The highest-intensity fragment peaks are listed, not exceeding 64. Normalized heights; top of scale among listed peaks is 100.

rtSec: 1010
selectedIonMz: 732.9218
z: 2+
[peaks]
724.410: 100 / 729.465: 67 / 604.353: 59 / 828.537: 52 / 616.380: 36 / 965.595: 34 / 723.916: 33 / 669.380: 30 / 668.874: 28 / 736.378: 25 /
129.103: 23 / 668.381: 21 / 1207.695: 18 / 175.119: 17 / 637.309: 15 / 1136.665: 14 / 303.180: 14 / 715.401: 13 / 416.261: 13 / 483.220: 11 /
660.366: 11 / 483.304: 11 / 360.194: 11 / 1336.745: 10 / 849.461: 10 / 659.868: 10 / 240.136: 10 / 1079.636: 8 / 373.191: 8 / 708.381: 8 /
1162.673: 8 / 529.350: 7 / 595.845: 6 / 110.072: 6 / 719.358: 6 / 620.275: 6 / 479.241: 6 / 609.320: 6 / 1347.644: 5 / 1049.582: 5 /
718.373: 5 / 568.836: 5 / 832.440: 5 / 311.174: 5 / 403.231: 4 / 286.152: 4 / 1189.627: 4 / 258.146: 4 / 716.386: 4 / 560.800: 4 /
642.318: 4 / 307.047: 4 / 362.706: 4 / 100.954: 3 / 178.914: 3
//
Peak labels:
| m/z | ion |
|---|---|
| 175.12 | y1 +R |
| 303.18 | y3 +GA |
| 416.26 | y4 +I |
| 529.35 | y5 +I |
| 616.38 | y6 +S |
| 729.47 | y7 +I |
| 828.54 | y8 +V |
| 965.60 | y9 +H |
| 483.30 | y9²⁺ |
| 1079.64 | y10 +N |
| 1136.67 | y11 +G |
| 568.84 | y11²⁺ |
| 1207.70 | y12 +A |
| 604.35 | y12²⁺ |
| 1336.75 | y13 +E |
| 668.87 | y13²⁺ |
| 258.15 | b2 +KE |
| 637.31 | b6 |
| 736.38 | b7 +V |
| 849.46 | b8 +I |
| 1049.58 | b10 +SI |
| 1162.67 | b11 +I |
| 286.15 | y3-NH3 |
| 595.85 | y12-NH3²⁺ |
| 659.87 | y13-H2O²⁺ |
| 660.37 | y13-NH3²⁺ |
| 240.14 | b2-H2O |
| 311.17 | b3-H2O |
| 483.22 | b5-NH3 |
| 620.28 | b6-NH3 |
| 718.37 | b7-H2O |
| 719.36 | b7-NH3 |
| 832.44 | b8-NH3 |
| 708.38 | a7 |
| 723.92 | prec-H2O²⁺ |
| 724.41 | prec-NH3²⁺ |
| 110.07 | Imm-H |
| 669.38 | y13²⁺ isotope |
Rank 1: KEAGNHVISIIGAR
ID confidence: 99%
PTMs: none
Precursor error: +5.6 ppm
Bonds covered: 12 of 13
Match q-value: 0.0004
Termini: one end was not made by the enzyme
Order taken from the database: G12-A13

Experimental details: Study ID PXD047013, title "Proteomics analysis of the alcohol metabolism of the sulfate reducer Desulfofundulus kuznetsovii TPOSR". Sample: Desulfofundulus sp. TPOSR. Sample details: strain: TPOSR (DSM 110707); genome: GCF_011393055.1; material: cells; treatment: methanol (20 mM) as electron donor; time: mid-exponential phase. The proteins underwent trypsin digestion. Which instrument and fragmentation? Orbitrap Exploris 480 and HCD.